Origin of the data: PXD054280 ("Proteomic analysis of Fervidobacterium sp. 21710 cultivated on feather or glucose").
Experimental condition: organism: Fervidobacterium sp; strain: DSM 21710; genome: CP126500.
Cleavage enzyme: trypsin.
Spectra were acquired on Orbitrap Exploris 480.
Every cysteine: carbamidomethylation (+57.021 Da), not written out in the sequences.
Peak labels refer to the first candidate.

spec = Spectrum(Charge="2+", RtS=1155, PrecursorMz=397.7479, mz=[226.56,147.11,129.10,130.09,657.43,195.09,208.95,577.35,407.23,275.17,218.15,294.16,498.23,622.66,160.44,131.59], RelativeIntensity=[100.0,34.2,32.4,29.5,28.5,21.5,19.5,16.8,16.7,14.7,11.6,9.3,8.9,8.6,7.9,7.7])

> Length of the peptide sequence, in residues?
Peptide length = 8 residues.

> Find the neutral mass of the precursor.
793.481 Da, from (m/z − 1.00728) × 2.

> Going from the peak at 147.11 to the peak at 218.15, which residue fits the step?
They sit 71.04 apart, and that matches alanine (A) (residue mass 71.04).

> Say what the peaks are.
mz,ion
147.11,y1
218.15,y2
275.17,y3
657.43,y7
195.09,b2
294.16,b3
407.23,b4
577.35,b6
129.10,y1-18
130.09,y1-17

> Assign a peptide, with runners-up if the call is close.
* HGVLLGAK [very strong]

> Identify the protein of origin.
Alanine--tRNA ligase (alaS, A0A172T1Q4, Fervidobacterium pennivorans), residues 313 to 320; it is shared, with other genes numbering 1.

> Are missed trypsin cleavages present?
Zero missed sites.

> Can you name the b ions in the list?
b2, b3, b4 and b6.

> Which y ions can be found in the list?
y1, y2, y3 and y7.